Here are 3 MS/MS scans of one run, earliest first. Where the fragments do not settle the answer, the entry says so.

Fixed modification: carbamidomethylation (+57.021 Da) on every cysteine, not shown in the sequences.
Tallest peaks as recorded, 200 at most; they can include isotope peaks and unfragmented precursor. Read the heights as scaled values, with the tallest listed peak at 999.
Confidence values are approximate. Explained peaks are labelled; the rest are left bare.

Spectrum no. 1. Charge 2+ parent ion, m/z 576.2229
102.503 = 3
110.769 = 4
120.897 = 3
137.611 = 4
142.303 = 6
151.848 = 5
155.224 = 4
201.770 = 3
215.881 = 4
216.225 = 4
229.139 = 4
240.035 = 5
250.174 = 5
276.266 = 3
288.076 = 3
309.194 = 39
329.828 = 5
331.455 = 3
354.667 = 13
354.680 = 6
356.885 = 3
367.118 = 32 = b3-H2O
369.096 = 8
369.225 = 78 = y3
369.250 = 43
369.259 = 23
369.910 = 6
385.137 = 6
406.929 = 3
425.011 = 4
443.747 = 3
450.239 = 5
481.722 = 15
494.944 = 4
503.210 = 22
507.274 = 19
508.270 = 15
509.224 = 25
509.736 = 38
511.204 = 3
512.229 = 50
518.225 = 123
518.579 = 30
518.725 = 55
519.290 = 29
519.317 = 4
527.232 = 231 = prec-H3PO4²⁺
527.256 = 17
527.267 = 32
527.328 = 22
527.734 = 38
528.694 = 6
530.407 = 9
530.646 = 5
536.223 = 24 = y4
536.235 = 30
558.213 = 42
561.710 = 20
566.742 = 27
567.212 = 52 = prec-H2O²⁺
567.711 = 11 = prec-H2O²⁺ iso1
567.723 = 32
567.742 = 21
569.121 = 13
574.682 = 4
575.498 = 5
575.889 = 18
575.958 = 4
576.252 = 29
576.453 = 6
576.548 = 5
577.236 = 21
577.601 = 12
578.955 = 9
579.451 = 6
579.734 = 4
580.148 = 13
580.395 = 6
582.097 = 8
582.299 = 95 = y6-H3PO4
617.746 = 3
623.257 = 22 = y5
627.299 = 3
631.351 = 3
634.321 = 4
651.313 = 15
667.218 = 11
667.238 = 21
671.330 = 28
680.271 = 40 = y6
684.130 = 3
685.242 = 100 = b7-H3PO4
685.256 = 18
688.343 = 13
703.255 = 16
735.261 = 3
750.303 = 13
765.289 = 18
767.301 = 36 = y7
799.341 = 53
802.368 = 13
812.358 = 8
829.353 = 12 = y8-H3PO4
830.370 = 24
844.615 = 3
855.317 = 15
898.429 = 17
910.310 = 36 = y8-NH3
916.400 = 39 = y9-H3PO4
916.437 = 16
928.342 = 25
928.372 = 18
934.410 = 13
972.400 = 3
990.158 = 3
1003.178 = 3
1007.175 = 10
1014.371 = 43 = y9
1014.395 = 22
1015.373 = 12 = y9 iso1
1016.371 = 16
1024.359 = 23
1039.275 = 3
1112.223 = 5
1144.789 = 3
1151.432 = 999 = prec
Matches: {"HSCSGSS[+79.9663]PPR": "highly likely"}
Calculated monoisotopic mass: 1150.4227 Da; Taxon: Homo sapiens; Residues the ladder does not order: S2-C3, P8-R10

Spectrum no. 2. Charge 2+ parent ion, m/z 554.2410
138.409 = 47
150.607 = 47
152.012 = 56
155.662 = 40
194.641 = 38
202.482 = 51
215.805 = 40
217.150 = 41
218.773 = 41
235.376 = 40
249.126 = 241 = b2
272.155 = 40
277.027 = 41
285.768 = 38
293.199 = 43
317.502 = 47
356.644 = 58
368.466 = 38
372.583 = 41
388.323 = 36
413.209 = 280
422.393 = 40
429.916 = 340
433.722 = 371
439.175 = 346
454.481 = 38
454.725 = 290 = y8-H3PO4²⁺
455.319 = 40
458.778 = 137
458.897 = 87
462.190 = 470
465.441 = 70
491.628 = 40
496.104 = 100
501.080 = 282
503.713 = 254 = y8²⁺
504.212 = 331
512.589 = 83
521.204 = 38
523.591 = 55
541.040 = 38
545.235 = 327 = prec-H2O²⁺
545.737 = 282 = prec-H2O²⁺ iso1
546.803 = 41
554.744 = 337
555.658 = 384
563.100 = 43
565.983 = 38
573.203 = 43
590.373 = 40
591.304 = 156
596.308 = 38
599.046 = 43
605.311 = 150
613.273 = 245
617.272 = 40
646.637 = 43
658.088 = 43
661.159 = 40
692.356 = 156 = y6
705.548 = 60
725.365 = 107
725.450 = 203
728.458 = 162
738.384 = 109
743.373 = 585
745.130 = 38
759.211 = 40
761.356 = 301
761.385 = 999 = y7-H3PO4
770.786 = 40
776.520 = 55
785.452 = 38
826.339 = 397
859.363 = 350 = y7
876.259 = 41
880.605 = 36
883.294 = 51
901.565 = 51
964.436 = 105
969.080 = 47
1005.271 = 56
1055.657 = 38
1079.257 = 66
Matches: {"TFS[+79.9663]STESLR": "highly likely"}
Calculated monoisotopic mass: 1106.4645 Da; Taxon: Homo sapiens; Residues the ladder does not order: S4-R9

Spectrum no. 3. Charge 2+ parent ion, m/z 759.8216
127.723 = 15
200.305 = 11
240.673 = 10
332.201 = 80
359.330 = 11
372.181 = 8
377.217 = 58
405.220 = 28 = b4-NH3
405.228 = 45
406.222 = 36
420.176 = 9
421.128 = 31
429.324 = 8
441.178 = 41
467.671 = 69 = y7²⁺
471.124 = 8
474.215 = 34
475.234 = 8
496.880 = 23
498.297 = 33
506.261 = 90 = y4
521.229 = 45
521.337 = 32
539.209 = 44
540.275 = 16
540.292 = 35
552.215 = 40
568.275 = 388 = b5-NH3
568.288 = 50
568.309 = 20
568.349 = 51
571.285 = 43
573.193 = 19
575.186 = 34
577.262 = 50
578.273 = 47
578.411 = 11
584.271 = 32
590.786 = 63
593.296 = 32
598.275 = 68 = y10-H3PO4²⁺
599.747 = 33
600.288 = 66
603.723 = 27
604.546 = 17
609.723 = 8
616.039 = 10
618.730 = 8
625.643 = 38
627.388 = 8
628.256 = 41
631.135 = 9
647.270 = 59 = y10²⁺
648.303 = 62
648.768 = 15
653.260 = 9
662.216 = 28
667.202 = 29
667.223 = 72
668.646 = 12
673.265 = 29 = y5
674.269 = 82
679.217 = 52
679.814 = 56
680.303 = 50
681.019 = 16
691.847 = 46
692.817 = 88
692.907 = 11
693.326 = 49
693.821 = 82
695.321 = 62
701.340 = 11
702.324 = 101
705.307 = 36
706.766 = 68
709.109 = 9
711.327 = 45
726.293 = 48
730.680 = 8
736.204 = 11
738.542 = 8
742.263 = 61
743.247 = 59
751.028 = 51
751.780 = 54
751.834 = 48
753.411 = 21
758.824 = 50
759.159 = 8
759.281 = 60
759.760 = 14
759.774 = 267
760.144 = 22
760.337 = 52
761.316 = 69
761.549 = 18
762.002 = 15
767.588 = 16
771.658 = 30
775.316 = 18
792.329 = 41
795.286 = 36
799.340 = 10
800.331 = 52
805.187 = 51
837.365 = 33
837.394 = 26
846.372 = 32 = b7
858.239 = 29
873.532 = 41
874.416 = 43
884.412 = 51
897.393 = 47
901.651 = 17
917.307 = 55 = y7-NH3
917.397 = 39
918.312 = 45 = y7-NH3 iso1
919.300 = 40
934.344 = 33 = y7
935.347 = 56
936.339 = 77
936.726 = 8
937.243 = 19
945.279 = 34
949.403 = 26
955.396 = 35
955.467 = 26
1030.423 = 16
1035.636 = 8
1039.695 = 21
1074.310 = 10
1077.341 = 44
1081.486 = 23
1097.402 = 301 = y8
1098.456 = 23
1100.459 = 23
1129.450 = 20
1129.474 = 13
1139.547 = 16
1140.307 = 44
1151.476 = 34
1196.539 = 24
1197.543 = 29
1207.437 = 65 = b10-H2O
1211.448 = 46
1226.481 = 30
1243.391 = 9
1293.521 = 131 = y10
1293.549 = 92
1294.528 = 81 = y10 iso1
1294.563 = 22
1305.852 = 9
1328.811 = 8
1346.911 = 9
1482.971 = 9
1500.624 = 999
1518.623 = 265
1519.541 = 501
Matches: {"QPPVYCTS[+79.9663]PDFK": "more likely than not", "QPPVYCT[+79.9663]SPDFK": "less likely"}
Taxon: Homo sapiens

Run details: The sample material stems from Homo sapiens. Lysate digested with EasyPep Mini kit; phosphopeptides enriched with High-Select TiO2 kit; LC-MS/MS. Sample details: strain: HEK293T; material: cell lysate; extract: TiO2 phosphopeptide enrichment. Enzymatic digestion was performed using trypsin.